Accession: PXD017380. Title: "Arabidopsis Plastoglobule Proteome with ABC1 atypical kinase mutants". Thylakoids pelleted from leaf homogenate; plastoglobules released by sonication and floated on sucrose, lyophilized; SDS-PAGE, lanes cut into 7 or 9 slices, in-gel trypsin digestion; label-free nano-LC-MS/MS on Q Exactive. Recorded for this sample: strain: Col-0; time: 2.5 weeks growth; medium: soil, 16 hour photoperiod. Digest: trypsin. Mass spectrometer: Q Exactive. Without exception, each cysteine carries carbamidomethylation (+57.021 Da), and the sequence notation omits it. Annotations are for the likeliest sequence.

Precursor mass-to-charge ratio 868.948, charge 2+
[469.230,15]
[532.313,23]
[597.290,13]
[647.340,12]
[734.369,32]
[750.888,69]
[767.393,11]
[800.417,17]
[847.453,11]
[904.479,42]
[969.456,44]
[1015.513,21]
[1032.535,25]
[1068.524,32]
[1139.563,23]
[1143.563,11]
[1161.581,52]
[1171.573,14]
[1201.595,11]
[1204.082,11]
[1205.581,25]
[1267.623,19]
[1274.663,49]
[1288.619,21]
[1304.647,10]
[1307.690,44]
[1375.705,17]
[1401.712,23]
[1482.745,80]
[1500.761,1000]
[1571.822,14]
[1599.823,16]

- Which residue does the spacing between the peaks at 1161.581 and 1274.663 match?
  The spacing comes out at 113.082. That corresponds to leucine or isoleucine (L/I), residue mass 113.084.

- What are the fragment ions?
  469.230 [PEIE internal] | 532.313 [y5] | 597.290 [PEIEQ internal] | 647.340 [y6] | 734.369 [y7] | 750.888 [y14 2+] | 800.417 [y15 2+] | 847.453 [y8] | 904.479 [y9] | 1015.513 [y10-NH3] | 1032.535 [y10] | 1143.563 [y11-H2O] | 1161.581 [y11] | 1205.581 [b11] | 1274.663 [y12] | 1304.647 [b12] | 1375.705 [b13] | 1482.745 [y14-H2O] | 1500.761 [y14] | 1599.823 [y15]

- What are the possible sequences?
  HVPEIEQGLSDVAQSK
How sure: confident, 99%
Other possibilities: none

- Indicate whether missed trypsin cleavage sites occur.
  It has none.

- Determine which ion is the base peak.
  The signal at m/z 1500.761 corresponds to y14, namely the last 14 residues (PEIEQGLSDVAQSK), charge 1+.